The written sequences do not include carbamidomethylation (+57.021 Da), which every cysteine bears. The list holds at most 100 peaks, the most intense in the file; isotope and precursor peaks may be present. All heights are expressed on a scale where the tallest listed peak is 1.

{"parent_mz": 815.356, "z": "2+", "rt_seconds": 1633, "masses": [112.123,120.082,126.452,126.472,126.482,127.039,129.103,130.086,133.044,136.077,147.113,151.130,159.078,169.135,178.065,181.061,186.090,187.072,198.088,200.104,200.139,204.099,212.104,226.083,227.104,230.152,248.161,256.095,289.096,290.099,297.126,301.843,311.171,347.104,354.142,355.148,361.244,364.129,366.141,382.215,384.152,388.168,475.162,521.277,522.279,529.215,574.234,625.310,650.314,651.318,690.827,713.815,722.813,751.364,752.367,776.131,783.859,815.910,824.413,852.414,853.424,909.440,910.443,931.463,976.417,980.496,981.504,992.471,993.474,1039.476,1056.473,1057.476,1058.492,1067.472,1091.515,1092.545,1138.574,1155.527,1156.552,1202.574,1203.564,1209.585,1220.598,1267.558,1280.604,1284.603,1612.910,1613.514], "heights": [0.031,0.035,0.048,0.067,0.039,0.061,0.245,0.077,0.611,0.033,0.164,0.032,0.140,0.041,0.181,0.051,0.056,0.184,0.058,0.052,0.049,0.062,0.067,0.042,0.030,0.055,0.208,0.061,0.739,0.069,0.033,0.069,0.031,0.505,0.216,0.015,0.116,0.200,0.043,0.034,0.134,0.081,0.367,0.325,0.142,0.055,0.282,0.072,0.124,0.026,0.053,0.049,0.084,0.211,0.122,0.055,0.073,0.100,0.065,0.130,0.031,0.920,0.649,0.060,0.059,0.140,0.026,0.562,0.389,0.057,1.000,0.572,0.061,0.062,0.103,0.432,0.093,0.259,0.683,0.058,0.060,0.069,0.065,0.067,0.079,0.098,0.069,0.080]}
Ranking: {"DACQVM[Oxidation]GTTECLTK": "high"}
Elemental formula: C63H108N18O26S3 | Calculated mass: 1628.6844 Da | Intensity explained: 66% | Backbone bonds with an ion: 12 of 13 | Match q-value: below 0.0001 | Source protein: Importin N-terminal domain-containing protein (SMACR_00993, A0A8S8ZHG6) | Position in protein: 414-427 | Residues whose order the peaks leave open: D1-A2
Labelled peaks: 129.103: y1-H2O; 130.086: y1-NH3; 133.044: imm C(cam); 147.113: y1; 159.078: a2; 187.072: b2; 230.152: y2-H2O; 248.161: y2; 289.096: internal CQ; 290.099: internal CQ isotope; 347.104: b3; 361.244: y3; 388.168: internal CQV; 475.162: b4; 521.277: y4; 522.279: y4 isotope; 574.234: b5; 650.314: y5; 651.318: y5 isotope; 713.815: y12-NH3++; 751.364: y6; 752.367: y6 isotope; 852.414: y7; 853.424: y7 isotope; 909.440: y8; 910.443: y8 isotope; 992.471: y9-CH4SO; 993.474: y9-CH4SO isotope; 1056.473: y9; 1057.476: y9 isotope; 1155.527: y10

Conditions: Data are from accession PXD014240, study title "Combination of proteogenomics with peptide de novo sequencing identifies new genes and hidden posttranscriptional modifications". The sample derives from Sordaria macrospora. Conditions of this sample: strain: R19027 (wild type); genotype: wild type; genome: PRJNA391581; material: mycelium; time: 7 days; medium: BMM liquid medium; method: trypsin digestion, pH 8. The digestion used trypsin.